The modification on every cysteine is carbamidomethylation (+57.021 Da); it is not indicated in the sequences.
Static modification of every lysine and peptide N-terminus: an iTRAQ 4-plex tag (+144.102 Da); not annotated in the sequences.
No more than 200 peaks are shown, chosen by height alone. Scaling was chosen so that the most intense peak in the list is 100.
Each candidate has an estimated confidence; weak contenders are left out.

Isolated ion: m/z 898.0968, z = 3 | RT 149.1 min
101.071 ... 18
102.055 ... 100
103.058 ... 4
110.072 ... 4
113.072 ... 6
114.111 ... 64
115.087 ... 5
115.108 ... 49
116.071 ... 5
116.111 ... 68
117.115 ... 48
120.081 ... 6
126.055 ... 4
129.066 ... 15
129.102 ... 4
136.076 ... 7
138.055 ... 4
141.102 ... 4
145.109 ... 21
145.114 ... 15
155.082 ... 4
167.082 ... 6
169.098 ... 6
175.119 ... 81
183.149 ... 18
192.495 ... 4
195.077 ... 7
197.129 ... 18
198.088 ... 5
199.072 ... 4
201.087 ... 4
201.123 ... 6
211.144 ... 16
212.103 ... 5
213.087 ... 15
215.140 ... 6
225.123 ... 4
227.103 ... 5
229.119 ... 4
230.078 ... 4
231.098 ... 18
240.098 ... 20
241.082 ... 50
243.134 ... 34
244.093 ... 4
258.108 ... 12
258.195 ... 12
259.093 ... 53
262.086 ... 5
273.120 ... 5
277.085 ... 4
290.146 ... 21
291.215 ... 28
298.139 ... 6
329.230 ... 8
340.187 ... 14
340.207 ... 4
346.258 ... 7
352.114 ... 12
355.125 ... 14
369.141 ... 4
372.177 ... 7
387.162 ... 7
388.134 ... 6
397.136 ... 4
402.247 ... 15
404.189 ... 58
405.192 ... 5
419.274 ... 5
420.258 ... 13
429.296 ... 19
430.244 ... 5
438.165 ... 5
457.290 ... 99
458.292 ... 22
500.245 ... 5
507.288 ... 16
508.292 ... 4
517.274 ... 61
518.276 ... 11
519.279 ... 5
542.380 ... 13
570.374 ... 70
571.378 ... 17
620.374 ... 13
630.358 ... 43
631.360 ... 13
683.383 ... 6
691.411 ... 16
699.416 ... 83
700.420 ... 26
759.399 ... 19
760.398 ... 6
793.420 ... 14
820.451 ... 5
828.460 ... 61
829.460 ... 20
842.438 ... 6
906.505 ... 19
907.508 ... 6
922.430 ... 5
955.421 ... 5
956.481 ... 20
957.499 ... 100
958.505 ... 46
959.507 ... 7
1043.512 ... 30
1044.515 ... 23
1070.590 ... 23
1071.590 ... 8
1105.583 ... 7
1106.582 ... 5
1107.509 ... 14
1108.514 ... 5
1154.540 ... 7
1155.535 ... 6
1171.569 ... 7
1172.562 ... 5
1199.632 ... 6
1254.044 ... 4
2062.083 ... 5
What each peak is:
175.12	y1 +R
290.15	y2 +D
404.19	y3 +N
517.27	y4 +L
630.36	y5 +L
759.40	y6 +E
1107.51	y9 +SNM(ox)
258.20	b1 +I
329.23	b2 +A
457.29	b3 +Q
570.37	b4 +L
699.42	b5 +E
828.46	b6 +E
957.50	b7 +E
1070.59	b8 +L
1199.63	b9 +E
273.12	y2-NH3
387.16	y3-NH3
500.25	y4-NH3
842.44	y7-CH4SO
956.48	y8-CH4SO
1043.51	y9-CH4SO
1171.57	y10-CH4SO
429.30	a3
542.38	a4
215.14	internal-LE-CO
225.12	internal-LE-H2O
230.08	internal-ND
231.10	internal-EE-CO
240.10	internal-EQ-H2O
241.08	internal-EE-H2O
243.13	internal-LE
258.11	internal-EQ
259.09	internal-EE
262.09	internal-NM(ox)
277.09	internal-M(ox)E
372.18	internal-LEE
388.13	internal-EEE
101.07	Imm-Q
102.06	Imm-E
145.11	whole tag
114.11	reporter ion
115.11	reporter ion
116.11	reporter ion
117.12	reporter ion
103.06	Imm-E isotope
405.19	y3 isotope
458.29	b3 isotope
518.28	y4 isotope
519.28	y4 2nd isotope
571.38	b4 isotope
631.36	y5 isotope
700.42	b5 isotope
760.40	y6 isotope
829.46	b6 isotope
958.51	b7 isotope
959.51	b7 2nd isotope
1044.52	y9-CH4SO isotope
1071.59	b8 isotope
1108.51	y9 isotope
1172.56	y10-CH4SO isotope
Top hit: IAQLEEELEEEQSNM(ox)ELLNDR
How sure: 99%
PTMs: oxidation on M15 | Chemical formula: C108[13C]3H182N29[15N]O45S | Theoretical neutral mass: 2691.2667 Da | Mass error: +0.7 ppm | Explained intensity: 78% | Backbone bonds with an ion: 16 of 20 | Observed mass: 2691.269 Da

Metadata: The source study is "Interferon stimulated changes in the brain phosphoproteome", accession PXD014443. Sample species: Mus musculus. Sample details: material: primary astrocytes; extract: singly phosphorylated peptides; fraction: 2. Protease used: trypsin. Instrument = Q Exactive.